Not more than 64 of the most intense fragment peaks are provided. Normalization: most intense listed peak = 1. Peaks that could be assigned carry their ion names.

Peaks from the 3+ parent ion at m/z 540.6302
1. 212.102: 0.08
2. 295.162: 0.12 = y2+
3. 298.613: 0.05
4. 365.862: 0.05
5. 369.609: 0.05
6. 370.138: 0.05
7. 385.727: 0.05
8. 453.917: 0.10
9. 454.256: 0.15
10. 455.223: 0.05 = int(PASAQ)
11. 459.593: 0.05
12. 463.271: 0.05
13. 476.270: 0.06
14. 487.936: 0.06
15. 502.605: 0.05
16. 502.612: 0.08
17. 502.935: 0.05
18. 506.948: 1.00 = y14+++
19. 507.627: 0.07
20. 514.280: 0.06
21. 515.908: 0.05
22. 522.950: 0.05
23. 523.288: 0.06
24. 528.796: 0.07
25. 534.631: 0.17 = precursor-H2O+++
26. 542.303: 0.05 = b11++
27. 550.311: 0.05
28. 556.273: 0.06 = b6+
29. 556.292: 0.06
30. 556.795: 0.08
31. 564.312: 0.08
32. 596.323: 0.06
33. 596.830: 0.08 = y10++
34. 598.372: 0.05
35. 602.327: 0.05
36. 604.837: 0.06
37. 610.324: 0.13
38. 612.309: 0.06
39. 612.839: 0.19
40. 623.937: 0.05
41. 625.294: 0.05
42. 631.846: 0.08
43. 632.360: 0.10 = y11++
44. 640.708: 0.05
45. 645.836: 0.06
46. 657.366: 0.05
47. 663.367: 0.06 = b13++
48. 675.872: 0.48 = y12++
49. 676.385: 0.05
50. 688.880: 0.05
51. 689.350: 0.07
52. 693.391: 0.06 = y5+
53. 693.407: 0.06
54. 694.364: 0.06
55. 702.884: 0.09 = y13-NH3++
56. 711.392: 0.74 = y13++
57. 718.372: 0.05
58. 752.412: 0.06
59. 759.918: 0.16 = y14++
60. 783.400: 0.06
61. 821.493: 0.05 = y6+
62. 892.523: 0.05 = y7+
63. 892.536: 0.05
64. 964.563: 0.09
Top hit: TPASAQTAAKREIYL [99%]
Mods: none | Calculated monoisotopic mass: 1618.8679 Da | Precursor mass error: +0.6 ppm | Backbone bonds with an ion: 11 of 14 | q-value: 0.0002 | From protein: Protocadherin 1 (Pcdh1, F7BJK1) | Location: 1063-1077 | Taxon: Mus musculus | Observed mass: 1618.869 Da | Residues the ladder does not order: T7-A8, E12-I13, Y14-L15

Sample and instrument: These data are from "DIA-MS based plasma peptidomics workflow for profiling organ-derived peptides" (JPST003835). The sample under study is from Mus musculus. Sample details: material: kidney; extract: endogenous peptide extract. The peptides under study were measured in the absence of a protease digestion step. The instrument in this experiment was timsTOF HT.